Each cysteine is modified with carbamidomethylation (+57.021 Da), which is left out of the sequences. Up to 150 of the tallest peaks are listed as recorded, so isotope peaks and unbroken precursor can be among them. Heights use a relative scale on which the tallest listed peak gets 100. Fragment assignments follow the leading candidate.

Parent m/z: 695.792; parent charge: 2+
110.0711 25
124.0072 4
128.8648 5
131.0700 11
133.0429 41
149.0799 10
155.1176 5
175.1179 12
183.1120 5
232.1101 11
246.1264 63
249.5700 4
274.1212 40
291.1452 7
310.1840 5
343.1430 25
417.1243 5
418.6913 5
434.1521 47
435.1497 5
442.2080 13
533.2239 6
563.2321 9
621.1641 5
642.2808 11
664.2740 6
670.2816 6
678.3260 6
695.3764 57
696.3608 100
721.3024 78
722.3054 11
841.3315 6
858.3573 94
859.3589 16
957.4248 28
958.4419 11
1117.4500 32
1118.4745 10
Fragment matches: immonium H = 110.07 | a(1) = 133.04 | y(1) = 175.12 | a(2) = 246.13 | b(2) = 274.12 | b(3) = 434.15 | b(4) = 533.22 | y(4) = 563.23 | a(5) = 642.28 | y(5) = 664.27 | b(5) = 670.28 | y(6) = 721.30 | y(6) 13C = 722.31 | y(7)-NH3 = 841.33 | y(7) = 858.36 | y(7) 13C = 859.36 | y(8) = 957.42 | y(9) = 1117.45
Interpretation: CLCVHGTCNNR
Conf.: secure
Chemical formula: C52H87N21O18S3
Explained intensity: 63%
Cleavages seen: 7 of 10
Protein match: Stabilin-2 (STAB2, Q8WWQ8)
Position in protein: 792-802

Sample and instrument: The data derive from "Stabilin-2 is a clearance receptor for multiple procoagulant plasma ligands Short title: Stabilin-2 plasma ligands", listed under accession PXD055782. Organism of origin: Homo sapiens. Experimental condition: material: cultured cells incubated with human plasma; treatment: human plasma and biotin (TurboID proximity labeling); extract: streptavidin pull-down of biotinylated proteins. The proteins had been digested by trypsin. The peptide ions were fragmented by HCD; the mass spectrometer was Q Exactive.